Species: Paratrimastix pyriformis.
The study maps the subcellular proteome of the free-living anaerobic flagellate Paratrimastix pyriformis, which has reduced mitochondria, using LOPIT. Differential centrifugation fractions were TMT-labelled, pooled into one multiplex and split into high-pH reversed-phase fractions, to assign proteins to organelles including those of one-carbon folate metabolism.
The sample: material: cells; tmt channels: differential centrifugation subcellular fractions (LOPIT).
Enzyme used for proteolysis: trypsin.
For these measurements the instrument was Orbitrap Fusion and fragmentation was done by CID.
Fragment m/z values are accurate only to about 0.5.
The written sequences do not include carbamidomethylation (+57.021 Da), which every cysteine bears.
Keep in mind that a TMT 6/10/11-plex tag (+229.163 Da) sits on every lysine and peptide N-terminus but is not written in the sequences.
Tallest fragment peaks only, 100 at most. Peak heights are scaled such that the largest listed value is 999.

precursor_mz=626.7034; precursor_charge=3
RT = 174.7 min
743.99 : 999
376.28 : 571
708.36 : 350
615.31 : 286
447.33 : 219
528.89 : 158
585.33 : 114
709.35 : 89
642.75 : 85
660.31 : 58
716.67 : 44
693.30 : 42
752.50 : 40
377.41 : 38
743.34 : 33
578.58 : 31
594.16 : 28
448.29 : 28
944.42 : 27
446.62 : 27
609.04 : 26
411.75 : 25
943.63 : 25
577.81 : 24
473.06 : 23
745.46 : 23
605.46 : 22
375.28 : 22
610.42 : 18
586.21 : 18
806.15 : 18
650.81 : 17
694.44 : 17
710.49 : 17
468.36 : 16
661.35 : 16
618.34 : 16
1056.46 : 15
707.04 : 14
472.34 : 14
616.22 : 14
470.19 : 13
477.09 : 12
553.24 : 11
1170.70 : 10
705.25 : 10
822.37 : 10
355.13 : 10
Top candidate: FVALPWLLDM(ox)AK [99%]
Modifications: oxidation on M10 | Elemental formula: C85[13C]8H146N16[15N]2O20S | Precursor mass error: -0.4 ppm | Cleavages seen: 7 of 11 | Order not shown by the fragments: F1-L4, P5-W6
Labelled peaks:
376.28: y1
447.33: y2
594.16: y3
411.75: y5^2+
660.31: b4
943.63: b6
528.89: b7^2+
585.33: b8^2+
642.75: b9^2+
716.67: b10^2+
661.35: b4 M+1